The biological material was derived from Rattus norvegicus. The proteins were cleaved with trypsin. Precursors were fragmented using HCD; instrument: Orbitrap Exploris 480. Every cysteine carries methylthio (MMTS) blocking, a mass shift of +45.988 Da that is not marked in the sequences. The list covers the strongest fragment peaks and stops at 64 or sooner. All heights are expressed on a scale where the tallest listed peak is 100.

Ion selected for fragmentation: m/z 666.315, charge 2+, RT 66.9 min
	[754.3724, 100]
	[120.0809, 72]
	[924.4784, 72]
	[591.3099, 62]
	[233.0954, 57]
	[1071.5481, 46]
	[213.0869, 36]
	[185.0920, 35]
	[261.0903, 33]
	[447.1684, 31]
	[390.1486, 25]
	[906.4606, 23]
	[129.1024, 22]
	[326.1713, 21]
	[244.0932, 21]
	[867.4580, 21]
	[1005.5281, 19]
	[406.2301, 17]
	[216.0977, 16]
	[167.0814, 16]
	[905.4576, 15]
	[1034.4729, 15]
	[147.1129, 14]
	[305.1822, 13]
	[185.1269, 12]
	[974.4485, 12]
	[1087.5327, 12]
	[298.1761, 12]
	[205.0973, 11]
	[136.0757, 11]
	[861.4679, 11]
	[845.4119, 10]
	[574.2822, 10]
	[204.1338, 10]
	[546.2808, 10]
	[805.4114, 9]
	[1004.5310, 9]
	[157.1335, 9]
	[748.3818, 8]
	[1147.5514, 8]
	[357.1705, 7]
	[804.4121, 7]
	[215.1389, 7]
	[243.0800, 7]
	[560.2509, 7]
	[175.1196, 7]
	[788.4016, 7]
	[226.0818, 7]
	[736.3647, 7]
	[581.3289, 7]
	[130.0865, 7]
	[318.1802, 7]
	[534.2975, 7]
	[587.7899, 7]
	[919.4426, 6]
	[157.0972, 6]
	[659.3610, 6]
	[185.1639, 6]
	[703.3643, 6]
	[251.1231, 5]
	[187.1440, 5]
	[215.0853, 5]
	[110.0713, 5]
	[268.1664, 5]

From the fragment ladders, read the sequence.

Precursor: m/z 666.315; charge: 2+; neutral mass: 1330.615 Da.

y series, read from the C-terminus, starting from water plus a proton (19.018):
y1 147.1129: +128.0951 = K
y2 204.1338: +57.0209 = G
y3 305.1822: +101.0484 = T
y4 406.2301: +101.0479 = T
y6 591.3099: +185.0798 = possibly A + N, or G + Q
y7 754.3724: +163.0625 = Y
y8 867.4580: +113.0856 = L/I
y9 924.4784: +57.0204 = G
y10 1071.5481: +147.0697 = F
Interval from the last y ion to the full peptide (MH+): 260.07 = possibly E + M

Combined: (260.07 Da)FGLY(185.0798 Da)TTGK. These steps give only the mass of each gap. Read L as L or I.

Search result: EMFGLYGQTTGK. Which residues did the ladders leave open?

EM accounts for the 260.07 gap (calc. 260.083).
GQ accounts for the 185.0798 gap (calc. 185.080).
Its calculated mass is 1330.623 Da, and the precursor gives 1330.615.

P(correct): 0.90
Identified fragments:
* 120.0809 = imm. F
* 129.1024 = y1-H2O
* 130.0865 = y1-NH3
* 136.0757 = imm. Y
* 147.1129 = y1
* 204.1338 = y2
* 205.0973 = internal FG
* 233.0954 = a2
* 243.0800 = b2-H2O
* 261.0903 = b2
* 305.1822 = y3
* 318.1802 = internal FGL
* 390.1486 = b3-H2O
* 406.2301 = y4
* 447.1684 = b4-H2O
* 560.2509 = b5-H2O
* 574.2822 = y6-NH3
* 591.3099 = y6
* 736.3647 = y7-H2O
* 754.3724 = y7
* 867.4580 = y8
* 906.4606 = y9-H2O
* 924.4784 = y9
* 1071.5481 = y10